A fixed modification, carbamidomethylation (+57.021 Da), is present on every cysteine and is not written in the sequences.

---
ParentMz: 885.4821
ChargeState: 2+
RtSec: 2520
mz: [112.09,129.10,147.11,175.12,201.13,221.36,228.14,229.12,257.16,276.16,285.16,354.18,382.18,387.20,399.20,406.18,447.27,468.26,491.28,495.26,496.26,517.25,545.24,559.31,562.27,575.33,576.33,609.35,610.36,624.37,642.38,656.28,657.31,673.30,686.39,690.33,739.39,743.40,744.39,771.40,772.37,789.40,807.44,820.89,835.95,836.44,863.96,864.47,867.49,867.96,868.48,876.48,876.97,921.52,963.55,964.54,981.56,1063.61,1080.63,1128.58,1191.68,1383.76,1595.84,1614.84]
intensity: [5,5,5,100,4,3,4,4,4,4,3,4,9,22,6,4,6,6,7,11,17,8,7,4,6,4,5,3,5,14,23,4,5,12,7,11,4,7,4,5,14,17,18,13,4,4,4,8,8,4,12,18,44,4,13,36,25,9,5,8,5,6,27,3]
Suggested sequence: VGGANYQVPIEVRPDR (high)
Mods: none; Chemical formula: C77H124N24O24; Error: +15.6 ppm; Matched intensity: 73%; Bond coverage: 9 of 15
Ions assigned: immonium R-NH3 at 112.09, a2 at 129.10, y1 at 175.12, internal EV-CO at 201.13, internal QV at 228.14, internal EV at 229.12, a4 at 257.16, b4 at 285.16, b5-NH3 at 382.18, y3 at 387.20, b5 at 399.20, internal NYQ at 406.18, internal VRPD at 468.26, y8^2 at 491.28, b6-NH3 at 545.24, b6 at 562.27, y5-H2O at 624.37, y5 at 642.38, b7-NH3 at 673.30, y11^2 at 686.39, b7 at 690.33, y12^2 at 743.40, b8-NH3 at 772.37, b8 at 789.40, y15^2 at 835.95, precursor-H2O^2 at 876.48, precursor-NH3^2 at 876.97, y8-H2O at 963.55, y8-NH3 at 964.54, y8 at 981.56, y9-NH3 at 1063.61, y9 at 1080.63, b11 at 1128.58, b13 at 1383.76, b15 at 1595.84

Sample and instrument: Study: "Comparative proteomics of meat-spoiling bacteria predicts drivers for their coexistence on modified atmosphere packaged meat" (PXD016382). Conditions of this sample: material: bacterial cells; medium: meat simulation medium; time: exponential growth phase. Proteins were subjected to digestion with trypsin. Peptides were fragmented with HCD and the spectra were recorded on Q Exactive HF-X.